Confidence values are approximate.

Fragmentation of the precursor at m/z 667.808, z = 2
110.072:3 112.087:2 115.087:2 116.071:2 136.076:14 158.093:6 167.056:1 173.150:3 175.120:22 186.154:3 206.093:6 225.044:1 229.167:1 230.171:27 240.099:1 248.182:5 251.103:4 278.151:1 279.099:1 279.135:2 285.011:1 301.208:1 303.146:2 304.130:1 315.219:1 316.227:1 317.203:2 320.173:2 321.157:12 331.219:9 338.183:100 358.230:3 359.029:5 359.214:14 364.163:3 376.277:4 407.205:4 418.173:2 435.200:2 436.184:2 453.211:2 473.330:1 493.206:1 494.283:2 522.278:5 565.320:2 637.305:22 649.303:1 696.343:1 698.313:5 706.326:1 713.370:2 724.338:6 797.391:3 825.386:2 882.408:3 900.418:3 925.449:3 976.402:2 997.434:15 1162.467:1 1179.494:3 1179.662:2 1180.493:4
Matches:
#1 [+229.1629]-EYN[+0.9840]STGDYR [almost certain]
Modified residues: a TMT 6/10/11-plex tag on the N-terminus and deamidation on N3
Species: Mus musculus
Observed mass: 1333.601 Da
Stretches of unproven order: none
Fragment matches: 112.087 R-NH3 immonium | 136.076 Y immonium | 158.093 y1-NH3 | 175.120 y1 | 230.171 cleaved tag | 251.103 int. YN[+0.9840]-CO | 279.099 int. YN[+0.9840] | 320.173 y2-H2O | 321.157 y2-NH3 | 331.219 a1 | 338.183 y2 | 359.214 b1 | 435.200 y3-H2O | 436.184 y3-NH3 | 453.211 y3 | 493.206 y4-NH3 | 494.283 a2 | 522.278 b2 | 637.305 b3 | 696.343 a4 | 698.313 y6 | 706.326 b4-H2O | 724.338 b4 | 797.391 a5 | 825.386 b5 | 882.408 b6 | 976.402 y8 | 997.434 b7

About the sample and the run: The sample comes from Mus musculus. Sample details: strain: C57BL/6J; material: pancreatic islets.